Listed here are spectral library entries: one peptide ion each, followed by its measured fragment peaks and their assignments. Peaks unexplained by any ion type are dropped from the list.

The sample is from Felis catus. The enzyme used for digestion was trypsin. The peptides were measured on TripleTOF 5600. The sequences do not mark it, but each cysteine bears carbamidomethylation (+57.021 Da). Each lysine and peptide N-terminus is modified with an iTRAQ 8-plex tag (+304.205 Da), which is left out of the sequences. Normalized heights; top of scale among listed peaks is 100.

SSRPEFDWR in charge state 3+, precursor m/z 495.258
#1 158.091/10 <y1-NH3>
#2 159.092/14 <imm(W)>
#3 175.118/16 <y1>
#4 344.176/9 <y2-NH3>
#5 361.199/100 <y2>
#6 392.243/6 <b1>
#7 479.272/3 <b2>
#8 489.194/7 <internal PEFD>
#9 618.361/6 <b3-NH3>
#10 623.287/5 <y4>
#11 734.329/3 <y5-H2O>
#12 849.374/9 <y6>
#13 861.482/8 <b5>
#14 1123.578/17 <b7>
Certainty: confident

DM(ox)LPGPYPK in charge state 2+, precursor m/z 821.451
#1 503.279/63 <b2-CH4SO>
#2 548.370/100 <y2>
#3 567.281/29 <b2>
#4 652.365/32 <a3>
#5 680.360/81 <b3>
#6 770.433/23 <b5-CH4SO>
#7 777.413/15 <b4>
#8 808.484/46 <y4>
#9 834.446/18 <b5>
#10 865.497/29 <y5>
#11 962.571/92 <y6>
#12 1075.628/26 <y7>
#13 1094.560/26 <b7>
#14 1158.687/31 <y8-CH4SO>
#15 1222.699/24 <y8>
Certainty: confident

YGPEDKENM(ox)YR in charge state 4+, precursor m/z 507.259
#1 136.076/96 <imm(Y)>
#2 158.092/17 <y1-NH3>
#3 175.120/48 <y1>
#4 338.184/20 <y2>
#5 421.222/14 <y3-CH4SO>
#6 440.277/31 <a1>
#7 468.280/60 <b1>
#8 485.215/14 <y3>
#9 497.297/13 <a2>
#10 525.296/100 <b2>
#11 599.272/15 <y4>
#12 1096.605/23 <y6-CH4SO>
#13 1211.645/17 <y7-CH4SO>
#14 1275.632/11 <y7>
#15 1437.739/16 <y9-CH4SO>
Certainty: confident

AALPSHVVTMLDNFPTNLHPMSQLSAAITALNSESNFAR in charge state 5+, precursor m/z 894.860
#1 110.071/57 <imm(H)>
#2 175.119/33 <y1>
#3 313.150/24 <internal PTN>
#4 376.250/21 <b1>
#5 393.226/24 <y3>
#6 432.253/25 <b6-H2O²⁺>
#7 447.288/47 <b2>
#8 490.799/47 <b7²⁺>
#9 560.376/47 <b3>
#10 594.298/33 <y5>
#11 723.341/46 <y6>
#12 726.455/15 <b5-H2O>
#13 744.446/25 <b5>
#14 770.426/26 <b12²⁺>
#15 810.368/33 <y7>
#16 827.440/18 <b13²⁺>
#17 881.507/100 <b6>
#18 924.413/79 <y8>
#19 1037.490/53 <y9>
#20 1079.633/36 <b8>
#21 1091.500/24 <y10-NH3>
#22 1108.541/18 <y10>
#23 1162.682/96 <b9-H2O>
#24 1192.544/19 <y11-NH3>
#25 1209.585/35 <y11>
#26 1293.728/28 <b10-H2O>
#27 1393.720/17 <y13>
#28 1424.830/15 <b11>
#29 1653.915/18 <b13>
Certainty: confident

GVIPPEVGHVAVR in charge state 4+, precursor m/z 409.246
#1 110.071/20 <imm(H)>
#2 175.119/20 <y1>
#3 345.223/8 <y3>
#4 362.233/100 <b1>
#5 393.225/6 <internal VGHV>
#6 433.301/33 <a2>
#7 461.297/46 <b2>
#8 520.251/8 <internal PEVGH>
#9 581.357/11 <y5>
#10 638.377/20 <y6>
#11 737.445/18 <y7>
#12 866.487/16 <y8>
#13 963.531/9 <y9>
Certainty: confident